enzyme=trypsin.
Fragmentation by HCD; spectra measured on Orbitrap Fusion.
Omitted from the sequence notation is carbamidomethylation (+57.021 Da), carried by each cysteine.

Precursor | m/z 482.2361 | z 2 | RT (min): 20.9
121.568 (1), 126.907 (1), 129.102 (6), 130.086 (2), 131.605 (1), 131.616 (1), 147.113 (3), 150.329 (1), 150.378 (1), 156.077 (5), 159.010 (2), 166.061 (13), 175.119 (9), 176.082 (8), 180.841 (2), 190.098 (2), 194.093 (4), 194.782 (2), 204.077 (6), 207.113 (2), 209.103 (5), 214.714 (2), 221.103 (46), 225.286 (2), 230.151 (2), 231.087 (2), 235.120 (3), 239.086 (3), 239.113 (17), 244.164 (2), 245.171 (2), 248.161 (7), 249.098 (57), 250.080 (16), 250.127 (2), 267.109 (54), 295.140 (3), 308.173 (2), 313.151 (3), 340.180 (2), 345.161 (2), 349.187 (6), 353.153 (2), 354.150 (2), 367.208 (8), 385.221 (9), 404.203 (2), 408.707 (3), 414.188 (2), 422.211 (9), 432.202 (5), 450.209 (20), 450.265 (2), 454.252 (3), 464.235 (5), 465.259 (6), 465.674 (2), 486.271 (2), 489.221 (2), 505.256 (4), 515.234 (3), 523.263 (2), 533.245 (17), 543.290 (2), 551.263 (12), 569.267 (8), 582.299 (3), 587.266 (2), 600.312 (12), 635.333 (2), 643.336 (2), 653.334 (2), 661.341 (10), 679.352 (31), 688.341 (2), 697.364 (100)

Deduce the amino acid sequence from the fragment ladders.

The neutral mass calculated from the precursor m/z 482.2361 and charge 2+ is 962.458 Da.

Reading from the C-terminal end, the y series starts at water plus a proton (19.018):
y1 147.113: +128.095 = K
y2 248.161: +101.048 = T
y3 385.221: +137.060 = H
y4 486.271: +101.050 = T
y5 543.290: +57.019 = G
y6 600.312: +57.022 = G
y7 697.364: +97.052 = P
Mass difference, last y ion to MH+: 266.10 = a gap consistent with E + H

These singly charged ions give only part of the sequence: <266.10>PGGTHTK.

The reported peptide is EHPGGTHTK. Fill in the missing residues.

EH weighs 266.102, for the gap of 266.10.
Total: 962.457 Da calculated, 962.458 Da from the precursor.

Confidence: very strong
Assignments: 147.11 y1 +K | 248.16 y2 +T | 385.22 y3 +H | 486.27 y4 +T | 543.29 y5 +G | 600.31 y6 +G | 697.36 y7 +P | 349.19 y7(2+) | 267.11 b2 +EH | 129.10 y1-H2O | 130.09 y1-NH3 | 230.15 y2-H2O | 367.21 y3-H2O | 582.30 y6-H2O | 679.35 y7-H2O | 340.18 y7-H2O(2+) | 408.71 y8-H2O(2+) | 249.10 b2-H2O | 239.11 a2 | 235.12 int HP | 313.15 int PGGT | 450.21 int PGGTH